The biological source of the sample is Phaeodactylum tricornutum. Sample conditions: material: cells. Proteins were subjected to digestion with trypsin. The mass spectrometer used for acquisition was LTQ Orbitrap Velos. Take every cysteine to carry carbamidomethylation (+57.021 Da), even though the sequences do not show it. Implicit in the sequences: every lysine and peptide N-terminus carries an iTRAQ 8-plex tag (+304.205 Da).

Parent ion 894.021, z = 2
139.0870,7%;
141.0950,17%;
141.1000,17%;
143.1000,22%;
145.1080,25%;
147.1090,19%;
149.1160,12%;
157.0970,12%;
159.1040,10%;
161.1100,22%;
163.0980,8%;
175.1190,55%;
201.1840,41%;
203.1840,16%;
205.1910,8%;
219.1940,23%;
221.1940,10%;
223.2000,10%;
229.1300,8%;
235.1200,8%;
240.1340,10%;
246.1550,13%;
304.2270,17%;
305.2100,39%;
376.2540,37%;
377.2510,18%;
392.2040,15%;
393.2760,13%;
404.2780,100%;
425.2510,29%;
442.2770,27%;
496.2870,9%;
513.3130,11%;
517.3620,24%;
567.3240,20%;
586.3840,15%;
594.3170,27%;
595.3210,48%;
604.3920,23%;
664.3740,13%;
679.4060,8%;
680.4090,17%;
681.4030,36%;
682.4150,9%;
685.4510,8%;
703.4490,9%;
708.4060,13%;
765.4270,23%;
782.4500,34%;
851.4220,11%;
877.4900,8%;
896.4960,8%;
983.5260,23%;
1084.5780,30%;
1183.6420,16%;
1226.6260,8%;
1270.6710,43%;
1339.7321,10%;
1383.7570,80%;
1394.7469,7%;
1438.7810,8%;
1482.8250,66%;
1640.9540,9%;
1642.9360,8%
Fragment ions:
175.1190: y1
229.1300: y2-NH3
240.1340: int PAA
246.1550: y2
305.2100: whole tag
404.2780: b1
425.2510: y4-NH3
442.2770: y4
496.2870: y5-NH3
513.3130: y5
517.3620: b2
567.3240: y6-NH3
586.3840: b3-H2O
604.3920: b3
664.3740: y7-NH3
681.4030: y7
685.4510: b4-H2O
765.4270: y8-NH3
782.4500: y8
896.4960: y9
983.5260: y10
1084.5780: y11
1183.6420: y12
1270.6710: y13
1383.7570: y14
Ranking: {"VLSVTSNTPAAPVAR": "firm"}
Chemical formula: C71[13C]7H135N22[15N]O24; Theoretical neutral mass: 1786.0256 Da; Intensity explained: 52%; Bond coverage: 12 of 14; From protein: PDZ domain-containing protein (PHATRDRAFT_50157, B7GD52); Protein's organism: Phaeodactylum tricornutum; Neutral mass: 1786.027 Da